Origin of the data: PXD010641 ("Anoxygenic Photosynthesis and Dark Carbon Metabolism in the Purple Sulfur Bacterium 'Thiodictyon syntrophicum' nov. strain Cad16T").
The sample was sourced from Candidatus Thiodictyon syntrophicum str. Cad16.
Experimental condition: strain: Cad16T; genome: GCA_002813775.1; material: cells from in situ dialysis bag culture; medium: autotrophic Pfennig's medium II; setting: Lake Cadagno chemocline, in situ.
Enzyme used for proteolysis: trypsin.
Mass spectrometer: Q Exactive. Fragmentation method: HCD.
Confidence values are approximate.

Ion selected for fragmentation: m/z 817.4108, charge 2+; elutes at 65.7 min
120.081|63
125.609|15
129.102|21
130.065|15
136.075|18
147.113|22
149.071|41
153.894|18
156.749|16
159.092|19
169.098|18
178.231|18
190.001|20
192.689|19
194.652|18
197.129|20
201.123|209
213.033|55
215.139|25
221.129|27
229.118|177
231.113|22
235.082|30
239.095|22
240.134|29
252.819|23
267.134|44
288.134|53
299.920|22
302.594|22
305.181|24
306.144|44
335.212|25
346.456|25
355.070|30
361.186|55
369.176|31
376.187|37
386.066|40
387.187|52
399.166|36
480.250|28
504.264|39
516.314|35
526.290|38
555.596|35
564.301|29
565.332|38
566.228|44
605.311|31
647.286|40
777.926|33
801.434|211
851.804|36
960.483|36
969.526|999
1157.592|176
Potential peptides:
* VEFTGMPAPVTVEEK - confident
Modifications: none | Elemental formula: C73H116N16O24S | Calculated monoisotopic mass: 1632.8069 Da | Precursor mass error: +0.1 ppm | Bond coverage: 8 of 14 | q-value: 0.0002 | Source protein: Alkaline phosphatase (THSYN_30685, A0A2K8UI65) | Observed mass: 1632.807 Da | Residues whose order the peaks leave open: V1-E2, G5-M6, P7-A8, P9-V10, V12-E14
Peak identities:
- Imm-F, 120.081
- y1-18, 129.102
- y1, 147.113
- int PA, 169.098
- int PV, 197.129
- a2, 201.123
- b2, 229.118
- int FTG-18, 288.134
- int FTG, 306.144
- b3, 376.187
- y3-18, 387.187
- y4, 504.264
- int PVTVE, 526.290
- int PAPVTV, 565.332
- y5, 605.311
- b6-18, 647.286
- y7, 801.434
- y9, 969.526
- y11, 1157.592